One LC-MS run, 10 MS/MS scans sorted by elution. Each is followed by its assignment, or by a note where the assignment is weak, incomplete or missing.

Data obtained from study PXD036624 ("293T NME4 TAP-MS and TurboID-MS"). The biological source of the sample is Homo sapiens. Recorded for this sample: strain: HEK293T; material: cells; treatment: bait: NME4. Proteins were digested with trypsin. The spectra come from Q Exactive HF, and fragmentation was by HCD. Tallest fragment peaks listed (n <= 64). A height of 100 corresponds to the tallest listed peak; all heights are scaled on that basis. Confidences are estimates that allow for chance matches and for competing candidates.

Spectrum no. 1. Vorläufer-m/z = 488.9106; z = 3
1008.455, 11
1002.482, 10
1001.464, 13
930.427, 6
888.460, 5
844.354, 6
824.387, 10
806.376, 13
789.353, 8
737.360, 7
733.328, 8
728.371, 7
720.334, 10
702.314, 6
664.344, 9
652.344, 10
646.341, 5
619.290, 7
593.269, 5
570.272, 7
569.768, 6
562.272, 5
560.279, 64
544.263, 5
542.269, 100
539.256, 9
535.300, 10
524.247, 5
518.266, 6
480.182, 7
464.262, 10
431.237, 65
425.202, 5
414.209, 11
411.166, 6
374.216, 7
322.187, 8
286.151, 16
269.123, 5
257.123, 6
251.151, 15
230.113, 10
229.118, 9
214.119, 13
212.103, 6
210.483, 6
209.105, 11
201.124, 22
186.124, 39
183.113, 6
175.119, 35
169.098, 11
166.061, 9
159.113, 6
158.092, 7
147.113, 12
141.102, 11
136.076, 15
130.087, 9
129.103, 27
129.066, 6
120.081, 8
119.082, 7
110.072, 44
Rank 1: NVIHASDS[-18.0106]VEGAQR
Match confidence: 85%
Other candidates: anything else, probability 15%
Molecular formula: C60H97N21O22
Matched intensity: 70%
Order taken from the database: N1-V2, S6-D7, A12-Q13
Peak identities:
1008.455, 11 unknown
1002.482, 10 unknown
1001.464, 13 y10
930.427, 6 y9
888.460, 5 unknown
844.354, 6 unknown
824.387, 10 unknown
806.376, 13 b8
789.353, 8 b8-NH3
737.360, 7 b7
733.328, 8 unknown
728.371, 7 y7
720.334, 10 b7-NH3
702.314, 6 unknown
664.344, 9 unknown
652.344, 10 unknown
646.341, 5 unknown
619.290, 7 unknown
593.269, 5 unknown
570.272, 7 y11++ iso1
569.768, 6 y11++
562.272, 5 unknown
560.279, 64 y5
544.263, 5 unknown
542.269, 100 y5-H2O
539.256, 9 unknown
535.300, 10 b5
524.247, 5 unknown
518.266, 6 b5-NH3
480.182, 7 unknown
464.262, 10 b4
431.237, 65 y4
425.202, 5 unknown
414.209, 11 y4-NH3
411.166, 6 int(HASD)
374.216, 7 y3
322.187, 8 int(IHA)
286.151, 16 y2-NH3
269.123, 5 unknown
257.123, 6 int(GAQ)
251.151, 15 int(IH)
230.113, 10 unknown
229.118, 9 int(VE)
214.119, 13 b2
212.103, 6 unknown
210.483, 6 unknown
209.105, 11 int(HA)
201.124, 22 int(VE-CO)
186.124, 39 a2
183.113, 6 unknown
175.119, 35 y1
169.098, 11 int(S[-18.0106]V)
166.061, 9 unknown
159.113, 6 unknown
158.092, 7 y1-NH3
147.113, 12 unknown
141.102, 11 int(S[-18.0106]V-CO)
136.076, 15 unknown
130.087, 9 unknown
129.103, 27 unknown
129.066, 6 int(GA)
120.081, 8 unknown
119.082, 7 unknown
110.072, 44 immonium H

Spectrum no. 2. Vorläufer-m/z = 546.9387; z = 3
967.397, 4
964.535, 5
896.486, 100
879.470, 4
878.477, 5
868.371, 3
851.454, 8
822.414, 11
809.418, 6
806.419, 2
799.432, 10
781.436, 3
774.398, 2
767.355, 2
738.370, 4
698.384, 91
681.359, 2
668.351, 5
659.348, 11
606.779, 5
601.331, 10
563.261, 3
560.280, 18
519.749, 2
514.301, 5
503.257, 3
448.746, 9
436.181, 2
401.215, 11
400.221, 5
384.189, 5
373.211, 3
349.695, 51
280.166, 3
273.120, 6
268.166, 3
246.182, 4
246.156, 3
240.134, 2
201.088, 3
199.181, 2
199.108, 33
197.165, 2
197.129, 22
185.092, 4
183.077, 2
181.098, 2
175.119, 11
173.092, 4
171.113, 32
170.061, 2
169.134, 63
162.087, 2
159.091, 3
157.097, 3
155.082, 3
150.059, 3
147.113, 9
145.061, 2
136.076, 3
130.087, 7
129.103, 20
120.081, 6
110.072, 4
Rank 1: EALLSSAVD[-18.0106]HGSDEVK
Match confidence: 20%
Other candidates: EALLSSAVDHGSD[-18.0106]EVK, probability 10%; EALLSSAVDHGS[-18.0106]DEVK, probability 5%; anything else, probability 65%
The doubt is over which residue is modified.
Peak identities (top candidate):
967.397, 4 unknown
964.535, 5 unknown
896.486, 100 unknown
879.470, 4 unknown
878.477, 5 unknown
868.371, 3 y8
851.454, 8 unknown
822.414, 11 unknown
809.418, 6 unknown
806.419, 2 unknown
799.432, 10 unknown
781.436, 3 unknown
774.398, 2 unknown
767.355, 2 unknown
738.370, 4 unknown
698.384, 91 unknown
681.359, 2 unknown
668.351, 5 unknown
659.348, 11 unknown
606.779, 5 y12++
601.331, 10 unknown
563.261, 3 y11++
560.280, 18 unknown
519.749, 2 y10++
514.301, 5 unknown
503.257, 3 b10++
448.746, 9 unknown
436.181, 2 unknown
401.215, 11 unknown
400.221, 5 unknown
384.189, 5 unknown
373.211, 3 unknown
349.695, 51 unknown
280.166, 3 unknown
273.120, 6 unknown
268.166, 3 unknown
246.182, 4 y2
246.156, 3 unknown
240.134, 2 unknown
201.088, 3 b2
199.181, 2 unknown
199.108, 33 unknown
197.165, 2 unknown
197.129, 22 unknown
185.092, 4 unknown
183.077, 2 b2-H2O
181.098, 2 unknown
175.119, 11 unknown
173.092, 4 a2
171.113, 32 unknown
170.061, 2 unknown
169.134, 63 unknown
162.087, 2 unknown
159.091, 3 unknown
157.097, 3 unknown
155.082, 3 unknown
150.059, 3 unknown
147.113, 9 y1
145.061, 2 unknown
136.076, 3 unknown
130.087, 7 y1-NH3
129.103, 20 y1-H2O
120.081, 6 unknown
110.072, 4 immonium H

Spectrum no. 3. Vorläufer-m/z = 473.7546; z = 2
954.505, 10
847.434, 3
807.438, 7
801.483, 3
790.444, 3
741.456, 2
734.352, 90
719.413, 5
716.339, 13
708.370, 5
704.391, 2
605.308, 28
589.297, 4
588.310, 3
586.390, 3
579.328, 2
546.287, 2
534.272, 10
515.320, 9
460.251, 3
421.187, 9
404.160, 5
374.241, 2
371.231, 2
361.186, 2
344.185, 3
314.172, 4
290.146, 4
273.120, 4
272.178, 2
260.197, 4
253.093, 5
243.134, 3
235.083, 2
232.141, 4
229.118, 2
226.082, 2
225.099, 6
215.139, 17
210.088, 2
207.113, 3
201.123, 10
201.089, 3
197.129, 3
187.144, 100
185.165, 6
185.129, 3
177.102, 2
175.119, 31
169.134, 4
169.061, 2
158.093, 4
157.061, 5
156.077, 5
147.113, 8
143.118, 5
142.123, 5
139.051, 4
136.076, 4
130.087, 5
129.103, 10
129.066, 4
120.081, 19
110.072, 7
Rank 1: [+42.0106]-GGAGFPTGLK
Match confidence: 35%
Other candidates: anything else, probability 65%
Peak identities:
954.505, 10 unknown
847.434, 3 unknown
807.438, 7 unknown
801.483, 3 unknown
790.444, 3 y8
741.456, 2 unknown
734.352, 90 unknown
719.413, 5 y7
716.339, 13 unknown
708.370, 5 unknown
704.391, 2 unknown
605.308, 28 unknown
589.297, 4 unknown
588.310, 3 unknown
586.390, 3 unknown
579.328, 2 unknown
546.287, 2 unknown
534.272, 10 unknown
515.320, 9 y5
460.251, 3 unknown
421.187, 9 unknown
404.160, 5 unknown
374.241, 2 unknown
371.231, 2 unknown
361.186, 2 unknown
344.185, 3 unknown
314.172, 4 unknown
290.146, 4 unknown
273.120, 4 unknown
272.178, 2 unknown
260.197, 4 y2
253.093, 5 unknown
243.134, 3 unknown
235.083, 2 unknown
232.141, 4 unknown
229.118, 2 unknown
226.082, 2 unknown
225.099, 6 unknown
215.139, 17 unknown
210.088, 2 b3-H2O
207.113, 3 unknown
201.123, 10 unknown
201.089, 3 unknown
197.129, 3 unknown
187.144, 100 unknown
185.165, 6 unknown
185.129, 3 unknown
177.102, 2 unknown
175.119, 31 unknown
169.134, 4 unknown
169.061, 2 unknown
158.093, 4 unknown
157.061, 5 b2
156.077, 5 unknown
147.113, 8 y1
143.118, 5 unknown
142.123, 5 unknown
139.051, 4 b2-H2O
136.076, 4 unknown
130.087, 5 y1-NH3
129.103, 10 y1-H2O
129.066, 4 a2
120.081, 19 immonium F
110.072, 7 unknown

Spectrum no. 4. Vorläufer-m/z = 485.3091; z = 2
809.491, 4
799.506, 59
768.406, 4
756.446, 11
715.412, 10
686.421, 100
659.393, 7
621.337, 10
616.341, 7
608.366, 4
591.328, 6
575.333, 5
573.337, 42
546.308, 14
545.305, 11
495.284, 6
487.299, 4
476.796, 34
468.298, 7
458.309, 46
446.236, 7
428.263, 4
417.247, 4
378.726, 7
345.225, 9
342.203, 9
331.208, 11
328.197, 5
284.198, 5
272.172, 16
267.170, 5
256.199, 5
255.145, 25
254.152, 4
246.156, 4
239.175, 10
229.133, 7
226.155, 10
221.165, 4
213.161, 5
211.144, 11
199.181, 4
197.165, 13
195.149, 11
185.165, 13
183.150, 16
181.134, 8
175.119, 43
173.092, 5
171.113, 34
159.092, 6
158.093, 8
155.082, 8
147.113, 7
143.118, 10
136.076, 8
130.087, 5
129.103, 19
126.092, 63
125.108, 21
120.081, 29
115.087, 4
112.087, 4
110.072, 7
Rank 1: [+42.0106]-KLLDIVAR
Match confidence: 90%
Other candidates: none
Molecular formula: C44H80N12O12
Matched intensity: 50%
Order taken from the database: none
Peak identities:
809.491, 4 unknown
799.506, 59 y7
768.406, 4 unknown
756.446, 11 unknown
715.412, 10 unknown
686.421, 100 y6
659.393, 7 unknown
621.337, 10 unknown
616.341, 7 unknown
608.366, 4 b5-NH3
591.328, 6 unknown
575.333, 5 unknown
573.337, 42 y5
546.308, 14 unknown
545.305, 11 unknown
495.284, 6 b4-NH3
487.299, 4 unknown
476.796, 34 p-NH3++
468.298, 7 unknown
458.309, 46 y4
446.236, 7 unknown
428.263, 4 unknown
417.247, 4 unknown
378.726, 7 unknown
345.225, 9 y3
342.203, 9 int(LLD)
331.208, 11 unknown
328.197, 5 y3-NH3
284.198, 5 b2
272.172, 16 unknown
267.170, 5 b2-NH3
256.199, 5 unknown
255.145, 25 unknown
254.152, 4 unknown
246.156, 4 y2
239.175, 10 unknown
229.133, 7 y2-NH3
226.155, 10 unknown
221.165, 4 unknown
213.161, 5 int(IV)
211.144, 11 unknown
199.181, 4 unknown
197.165, 13 unknown
195.149, 11 unknown
185.165, 13 int(IV-CO)
183.150, 16 unknown
181.134, 8 unknown
175.119, 43 y1
173.092, 5 unknown
171.113, 34 b1
159.092, 6 unknown
158.093, 8 y1-NH3
155.082, 8 unknown
147.113, 7 unknown
143.118, 10 a1
136.076, 8 unknown
130.087, 5 unknown
129.103, 19 unknown
126.092, 63 unknown
125.108, 21 unknown
120.081, 29 unknown
115.087, 4 unknown
112.087, 4 immonium R-NH3
110.072, 7 unknown

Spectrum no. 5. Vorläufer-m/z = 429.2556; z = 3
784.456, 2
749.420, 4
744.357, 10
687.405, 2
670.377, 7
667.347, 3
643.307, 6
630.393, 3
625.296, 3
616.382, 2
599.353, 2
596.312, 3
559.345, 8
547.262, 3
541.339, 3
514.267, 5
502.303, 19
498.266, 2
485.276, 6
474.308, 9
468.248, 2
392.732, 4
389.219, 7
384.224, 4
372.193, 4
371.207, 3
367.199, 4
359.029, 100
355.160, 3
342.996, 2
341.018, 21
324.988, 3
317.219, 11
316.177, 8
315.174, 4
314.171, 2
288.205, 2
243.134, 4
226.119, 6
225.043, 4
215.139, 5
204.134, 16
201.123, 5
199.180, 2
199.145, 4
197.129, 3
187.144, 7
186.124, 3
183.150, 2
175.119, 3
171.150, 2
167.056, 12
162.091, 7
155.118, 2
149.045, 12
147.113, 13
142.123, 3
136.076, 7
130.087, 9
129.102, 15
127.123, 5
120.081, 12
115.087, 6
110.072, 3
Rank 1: [+26.0157]-KAYLPQELLGK
Match confidence: 80%
Other candidates: anything else, probability 20%
Peak identities:
784.456, 2 y7
749.420, 4 unknown
744.357, 10 unknown
687.405, 2 y6
670.377, 7 y6-NH3
667.347, 3 unknown
643.307, 6 unknown
630.393, 3 unknown
625.296, 3 unknown
616.382, 2 unknown
599.353, 2 b5
596.312, 3 unknown
559.345, 8 y5
547.262, 3 unknown
541.339, 3 y5-H2O
514.267, 5 unknown
502.303, 19 b4
498.266, 2 unknown
485.276, 6 b8++
474.308, 9 a4
468.248, 2 int(LPQE)
392.732, 4 y7++
389.219, 7 b3
384.224, 4 unknown
372.193, 4 b3-NH3
371.207, 3 b3-H2O
367.199, 4 unknown
359.029, 100 unknown
355.160, 3 int(PQE)
342.996, 2 unknown
341.018, 21 unknown
324.988, 3 unknown
317.219, 11 y3
316.177, 8 unknown
315.174, 4 unknown
314.171, 2 unknown
288.205, 2 unknown
243.134, 4 unknown
226.119, 6 unknown
225.043, 4 unknown
215.139, 5 unknown
204.134, 16 y2
201.123, 5 unknown
199.180, 2 unknown
199.145, 4 unknown
197.129, 3 unknown
187.144, 7 unknown
186.124, 3 y2-H2O
183.150, 2 unknown
175.119, 3 unknown
171.150, 2 unknown
167.056, 12 unknown
162.091, 7 unknown
155.118, 2 b1
149.045, 12 unknown
147.113, 13 y1
142.123, 3 unknown
136.076, 7 immonium Y
130.087, 9 y1-NH3
129.102, 15 y1-H2O
127.123, 5 a1
120.081, 12 unknown
115.087, 6 unknown
110.072, 3 unknown

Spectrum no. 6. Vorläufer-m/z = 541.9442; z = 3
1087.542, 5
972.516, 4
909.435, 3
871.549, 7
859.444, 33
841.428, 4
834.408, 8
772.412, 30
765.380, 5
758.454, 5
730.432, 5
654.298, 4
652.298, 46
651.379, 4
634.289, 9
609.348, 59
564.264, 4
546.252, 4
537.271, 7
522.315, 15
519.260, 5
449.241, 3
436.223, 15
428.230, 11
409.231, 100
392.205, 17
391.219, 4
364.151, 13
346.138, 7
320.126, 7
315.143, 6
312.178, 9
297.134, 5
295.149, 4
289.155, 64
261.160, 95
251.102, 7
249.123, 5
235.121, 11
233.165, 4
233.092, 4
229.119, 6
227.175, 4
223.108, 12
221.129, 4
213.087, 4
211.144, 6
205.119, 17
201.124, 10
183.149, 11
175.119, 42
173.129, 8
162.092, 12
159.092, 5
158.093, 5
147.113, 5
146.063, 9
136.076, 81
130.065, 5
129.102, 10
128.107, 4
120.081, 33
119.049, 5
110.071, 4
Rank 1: [+26.0157]-YVFTDISYSIPHR
Match confidence: 90%
Other candidates: none
Matched intensity: 86%
Order taken from the database: Y1-V2
Peak identities:
1087.542, 5 unknown
972.516, 4 unknown
909.435, 3 unknown
871.549, 7 unknown
859.444, 33 y7
841.428, 4 y7-H2O
834.408, 8 b7-H2O
772.412, 30 y6
765.380, 5 b6
758.454, 5 unknown
730.432, 5 unknown
654.298, 4 unknown
652.298, 46 b5
651.379, 4 unknown
634.289, 9 b5-H2O
609.348, 59 y5
564.264, 4 unknown
546.252, 4 unknown
537.271, 7 b4
522.315, 15 y4
519.260, 5 b4-H2O
449.241, 3 unknown
436.223, 15 b3
428.230, 11 unknown
409.231, 100 y3
392.205, 17 y3-NH3
391.219, 4 y3-H2O
364.151, 13 int(FTD)
346.138, 7 int(FTD-H2O)
320.126, 7 unknown
315.143, 6 unknown
312.178, 9 y2
297.134, 5 unknown
295.149, 4 y2-NH3
289.155, 64 b2
261.160, 95 a2
251.102, 7 int(SY)
249.123, 5 int(FT)
235.121, 11 int(PH)
233.165, 4 unknown
233.092, 4 int(SY-H2O)
229.119, 6 int(DI)
227.175, 4 unknown
223.108, 12 int(SY-CO)
221.129, 4 int(FT-CO)
213.087, 4 unknown
211.144, 6 int(IP)
205.119, 17 y3++
201.124, 10 int(IS)
183.149, 11 int(IP-CO)
175.119, 42 y1
173.129, 8 int(IS-CO)
162.092, 12 a1
159.092, 5 unknown
158.093, 5 y1-NH3
147.113, 5 unknown
146.063, 9 unknown
136.076, 81 immonium Y
130.065, 5 unknown
129.102, 10 unknown
128.107, 4 unknown
120.081, 33 immonium F
119.049, 5 unknown
110.071, 4 immonium H

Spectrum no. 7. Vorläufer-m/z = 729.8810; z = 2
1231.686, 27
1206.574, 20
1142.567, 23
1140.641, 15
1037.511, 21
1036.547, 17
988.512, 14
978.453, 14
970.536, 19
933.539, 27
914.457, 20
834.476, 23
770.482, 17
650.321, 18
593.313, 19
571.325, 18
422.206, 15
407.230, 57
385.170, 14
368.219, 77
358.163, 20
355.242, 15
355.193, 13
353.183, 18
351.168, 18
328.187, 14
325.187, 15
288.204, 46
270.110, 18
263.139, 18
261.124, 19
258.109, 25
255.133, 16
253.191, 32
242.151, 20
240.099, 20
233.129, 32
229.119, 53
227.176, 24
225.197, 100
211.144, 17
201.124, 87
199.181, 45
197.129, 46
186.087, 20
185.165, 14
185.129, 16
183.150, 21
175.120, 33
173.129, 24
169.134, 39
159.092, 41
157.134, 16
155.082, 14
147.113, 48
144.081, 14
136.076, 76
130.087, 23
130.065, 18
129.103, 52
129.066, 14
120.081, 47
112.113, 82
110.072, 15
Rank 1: [+26.0157]-ILDIDNVDLAM[+15.9949]GK
Match confidence: 90%
Other candidates: none
Matched intensity: 30%
Order taken from the database: I1-L2, D5-V7, D8-L9, M11-G12
Peak identities:
1231.686, 27 unknown
1206.574, 20 y11
1142.567, 23 y11-CH4SO
1140.641, 15 unknown
1037.511, 21 unknown
1036.547, 17 unknown
988.512, 14 unknown
978.453, 14 y9
970.536, 19 unknown
933.539, 27 unknown
914.457, 20 y9-CH4SO
834.476, 23 unknown
770.482, 17 unknown
650.321, 18 y6
593.313, 19 unknown
571.325, 18 unknown
422.206, 15 y4
407.230, 57 unknown
385.170, 14 unknown
368.219, 77 b3
358.163, 20 unknown
355.242, 15 unknown
355.193, 13 unknown
353.183, 18 unknown
351.168, 18 y3
328.187, 14 int(VDL)
325.187, 15 unknown
288.204, 46 unknown
270.110, 18 unknown
263.139, 18 unknown
261.124, 19 unknown
258.109, 25 unknown
255.133, 16 unknown
253.191, 32 b2
242.151, 20 unknown
240.099, 20 unknown
233.129, 32 unknown
229.119, 53 unknown
227.176, 24 unknown
225.197, 100 a2
211.144, 17 unknown
201.124, 87 unknown
199.181, 45 unknown
197.129, 46 unknown
186.087, 20 unknown
185.165, 14 unknown
185.129, 16 unknown
183.150, 21 unknown
175.120, 33 unknown
173.129, 24 unknown
169.134, 39 unknown
159.092, 41 unknown
157.134, 16 unknown
155.082, 14 unknown
147.113, 48 y1
144.081, 14 unknown
136.076, 76 unknown
130.087, 23 y1-NH3
130.065, 18 unknown
129.103, 52 y1-H2O
129.066, 14 unknown
120.081, 47 unknown
112.113, 82 a1
110.072, 15 unknown

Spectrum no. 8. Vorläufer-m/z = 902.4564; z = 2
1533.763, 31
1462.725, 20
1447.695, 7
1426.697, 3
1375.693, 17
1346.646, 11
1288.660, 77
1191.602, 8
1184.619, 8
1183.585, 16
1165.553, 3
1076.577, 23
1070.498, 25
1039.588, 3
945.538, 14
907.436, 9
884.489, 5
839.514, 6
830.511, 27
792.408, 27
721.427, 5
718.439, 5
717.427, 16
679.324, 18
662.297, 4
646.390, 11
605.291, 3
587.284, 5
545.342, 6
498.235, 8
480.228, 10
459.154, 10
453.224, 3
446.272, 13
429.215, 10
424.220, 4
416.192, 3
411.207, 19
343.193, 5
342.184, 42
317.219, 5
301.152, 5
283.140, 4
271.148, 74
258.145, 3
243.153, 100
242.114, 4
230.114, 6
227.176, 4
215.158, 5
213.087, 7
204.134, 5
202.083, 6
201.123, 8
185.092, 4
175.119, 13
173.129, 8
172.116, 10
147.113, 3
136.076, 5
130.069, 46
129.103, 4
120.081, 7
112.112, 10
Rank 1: [+26.0157]-IMASSPDMDLATVSALR
Match confidence: 85%
Other candidates: anything else, probability 15%
Matched intensity: 65%
Order taken from the database: I1-M2, S14-L16
Peak identities:
1533.763, 31 y15
1462.725, 20 y14
1447.695, 7 unknown
1426.697, 3 unknown
1375.693, 17 y13
1346.646, 11 unknown
1288.660, 77 y12
1191.602, 8 y11
1184.619, 8 unknown
1183.585, 16 unknown
1165.553, 3 unknown
1076.577, 23 y10
1070.498, 25 unknown
1039.588, 3 unknown
945.538, 14 y9
907.436, 9 unknown
884.489, 5 unknown
839.514, 6 unknown
830.511, 27 y8
792.408, 27 unknown
721.427, 5 unknown
718.439, 5 unknown
717.427, 16 y7
679.324, 18 unknown
662.297, 4 unknown
646.390, 11 y6
605.291, 3 unknown
587.284, 5 unknown
545.342, 6 y5
498.235, 8 b5-H2O
480.228, 10 unknown
459.154, 10 int(PDMD)
453.224, 3 unknown
446.272, 13 y4
429.215, 10 b4
424.220, 4 unknown
416.192, 3 unknown
411.207, 19 b4-H2O
343.193, 5 unknown
342.184, 42 b3
317.219, 5 unknown
301.152, 5 unknown
283.140, 4 unknown
271.148, 74 b2
258.145, 3 int(VSA)
243.153, 100 a2
242.114, 4 unknown
230.114, 6 unknown
227.176, 4 unknown
215.158, 5 unknown
213.087, 7 int(PD)
204.134, 5 unknown
202.083, 6 unknown
201.123, 8 int(TV)
185.092, 4 int(SP)
175.119, 13 y1
173.129, 8 int(TV-CO)
172.116, 10 unknown
147.113, 3 unknown
136.076, 5 unknown
130.069, 46 unknown
129.103, 4 unknown
120.081, 7 unknown
112.112, 10 a1

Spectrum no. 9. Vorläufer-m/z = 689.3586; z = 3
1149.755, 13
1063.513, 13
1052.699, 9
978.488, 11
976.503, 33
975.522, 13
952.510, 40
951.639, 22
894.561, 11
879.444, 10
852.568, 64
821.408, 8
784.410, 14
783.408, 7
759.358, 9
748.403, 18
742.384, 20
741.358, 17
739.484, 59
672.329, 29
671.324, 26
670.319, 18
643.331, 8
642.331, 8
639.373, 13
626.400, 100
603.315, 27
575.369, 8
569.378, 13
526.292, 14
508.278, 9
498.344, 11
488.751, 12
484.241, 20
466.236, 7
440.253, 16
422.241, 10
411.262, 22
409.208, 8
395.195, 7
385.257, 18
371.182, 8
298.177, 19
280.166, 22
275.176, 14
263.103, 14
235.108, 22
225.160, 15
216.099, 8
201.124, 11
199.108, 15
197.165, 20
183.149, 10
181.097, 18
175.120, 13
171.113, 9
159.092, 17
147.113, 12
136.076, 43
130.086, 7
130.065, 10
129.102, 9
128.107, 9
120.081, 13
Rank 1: [+26.0157]-VVSQYSSLLSPMSVNAVMK
Match confidence: 40%
Other candidates: anything else, probability 60%
Peak identities:
1149.755, 13 unknown
1063.513, 13 unknown
1052.699, 9 unknown
978.488, 11 unknown
976.503, 33 y9
975.522, 13 unknown
952.510, 40 unknown
951.639, 22 unknown
894.561, 11 unknown
879.444, 10 y8
852.568, 64 unknown
821.408, 8 unknown
784.410, 14 unknown
783.408, 7 unknown
759.358, 9 unknown
748.403, 18 y7
742.384, 20 unknown
741.358, 17 unknown
739.484, 59 unknown
672.329, 29 b6-H2O
671.324, 26 unknown
670.319, 18 unknown
643.331, 8 unknown
642.331, 8 unknown
639.373, 13 unknown
626.400, 100 unknown
603.315, 27 b5
575.369, 8 unknown
569.378, 13 unknown
526.292, 14 unknown
508.278, 9 unknown
498.344, 11 unknown
488.751, 12 y9++
484.241, 20 unknown
466.236, 7 unknown
440.253, 16 b4
422.241, 10 b4-H2O
411.262, 22 int(LLSP)
409.208, 8 unknown
395.195, 7 unknown
385.257, 18 unknown
371.182, 8 unknown
298.177, 19 int(LSP)
280.166, 22 int(LSP-H2O)
275.176, 14 unknown
263.103, 14 unknown
235.108, 22 unknown
225.160, 15 b2
216.099, 8 unknown
201.124, 11 unknown
199.108, 15 unknown
197.165, 20 a2
183.149, 10 unknown
181.097, 18 unknown
175.120, 13 unknown
171.113, 9 unknown
159.092, 17 unknown
147.113, 12 y1
136.076, 43 immonium Y
130.086, 7 y1-NH3
130.065, 10 unknown
129.102, 9 y1-H2O
128.107, 9 unknown
120.081, 13 unknown

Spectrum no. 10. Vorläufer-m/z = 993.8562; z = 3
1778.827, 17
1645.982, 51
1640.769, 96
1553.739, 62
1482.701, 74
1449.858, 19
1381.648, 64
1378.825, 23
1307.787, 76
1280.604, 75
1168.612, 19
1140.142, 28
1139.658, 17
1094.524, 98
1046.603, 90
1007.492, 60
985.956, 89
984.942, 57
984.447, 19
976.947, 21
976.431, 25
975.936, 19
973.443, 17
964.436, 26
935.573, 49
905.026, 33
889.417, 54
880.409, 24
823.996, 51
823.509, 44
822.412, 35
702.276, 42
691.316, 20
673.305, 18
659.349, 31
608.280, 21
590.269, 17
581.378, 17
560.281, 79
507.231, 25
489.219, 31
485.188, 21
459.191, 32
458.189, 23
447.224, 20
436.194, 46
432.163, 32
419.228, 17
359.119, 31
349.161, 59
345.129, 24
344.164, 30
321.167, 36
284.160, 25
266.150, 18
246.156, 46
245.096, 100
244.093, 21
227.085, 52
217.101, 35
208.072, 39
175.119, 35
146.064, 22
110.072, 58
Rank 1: [+26.0157]-M[+15.9949]AVDQDWPSVYPVAAPFKPSAVPLPVR
Match confidence: 85%
Other candidates: anything else, probability 15%
Matched intensity: 32%
Order taken from the database: M1-A2, Q5-D6, P8-V10, P12-V13, P16-K18, P19-V22, P23-V26
Peak identities:
1778.827, 17 unknown
1645.982, 51 y16
1640.769, 96 unknown
1553.739, 62 unknown
1482.701, 74 unknown
1449.858, 19 y14
1381.648, 64 unknown
1378.825, 23 y13
1307.787, 76 y12
1280.604, 75 unknown
1168.612, 19 unknown
1140.142, 28 unknown
1139.658, 17 unknown
1094.524, 98 unknown
1046.603, 90 y20++
1007.492, 60 unknown
985.956, 89 unknown
984.942, 57 unknown
984.447, 19 unknown
976.947, 21 unknown
976.431, 25 unknown
975.936, 19 unknown
973.443, 17 unknown
964.436, 26 unknown
935.573, 49 y9
905.026, 33 y17++
889.417, 54 unknown
880.409, 24 unknown
823.996, 51 unknown
823.509, 44 unknown
822.412, 35 unknown
702.276, 42 b6
691.316, 20 unknown
673.305, 18 unknown
659.349, 31 unknown
608.280, 21 unknown
590.269, 17 unknown
581.378, 17 y5
560.281, 79 unknown
507.231, 25 unknown
489.219, 31 unknown
485.188, 21 unknown
459.191, 32 b4
458.189, 23 int(VDQD)
447.224, 20 int(PSVY)
436.194, 46 unknown
432.163, 32 unknown
419.228, 17 unknown
359.119, 31 int(DQD)
349.161, 59 unknown
345.129, 24 unknown
344.164, 30 b3
321.167, 36 unknown
284.160, 25 int(PSV)
266.150, 18 int(PSV-H2O)
246.156, 46 unknown
245.096, 100 b2
244.093, 21 unknown
227.085, 52 b2-H2O
217.101, 35 a2
208.072, 39 unknown
175.119, 35 y1
146.064, 22 a1
110.072, 58 unknown